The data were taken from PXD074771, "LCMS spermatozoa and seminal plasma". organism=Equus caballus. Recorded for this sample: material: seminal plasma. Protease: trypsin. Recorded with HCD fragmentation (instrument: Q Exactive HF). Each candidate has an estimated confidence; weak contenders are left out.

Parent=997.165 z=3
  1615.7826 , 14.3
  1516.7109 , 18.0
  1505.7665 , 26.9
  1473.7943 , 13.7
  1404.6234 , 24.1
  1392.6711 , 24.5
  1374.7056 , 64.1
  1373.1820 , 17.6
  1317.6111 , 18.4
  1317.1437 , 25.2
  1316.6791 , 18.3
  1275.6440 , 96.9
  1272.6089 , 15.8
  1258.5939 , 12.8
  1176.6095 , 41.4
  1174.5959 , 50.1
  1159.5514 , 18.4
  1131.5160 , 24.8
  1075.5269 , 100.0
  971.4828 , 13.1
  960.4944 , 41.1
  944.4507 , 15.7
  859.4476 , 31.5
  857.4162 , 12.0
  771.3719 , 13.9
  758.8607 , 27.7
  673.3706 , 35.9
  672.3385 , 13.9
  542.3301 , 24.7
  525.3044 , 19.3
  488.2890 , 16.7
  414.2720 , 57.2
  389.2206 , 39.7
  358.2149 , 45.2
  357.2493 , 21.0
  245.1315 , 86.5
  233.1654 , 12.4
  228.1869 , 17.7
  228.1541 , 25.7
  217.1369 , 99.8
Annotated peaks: 357.2493 is y3 | 414.2720 is y4 | 542.3301 is y5 | 673.3706 is y6 | 859.4476 is y7 | 960.4944 is y8 | 1075.5269 is y9 | 1174.5959 is y10 | 1275.6440 is y11 | 1374.7056 is y12 | 1473.7943 is y13 | 1373.1820 is y24++ | 245.1315 is b2 | 358.2149 is b3 | 672.3385 is b6 | 857.4162 is b8 | 944.4507 is b9 | 1516.7109 is b13 | 758.8607 is b13++ | 1615.7826 is b14 | 525.3044 is y5-NH3 | 1272.6089 is y22-NH3++ | 217.1369 is a2
Rank 1: MLLADQGQSWKEEVVTVDTWMQGPLK - 99%
Monoisotopic mass: 2988.4725 Da; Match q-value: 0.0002; Protein: Glutathione S-transferase (LOC100053249, F6VSN2); Protein positions: 30-55; Organism: Equus caballus; Precursor neutral mass: 2988.473 Da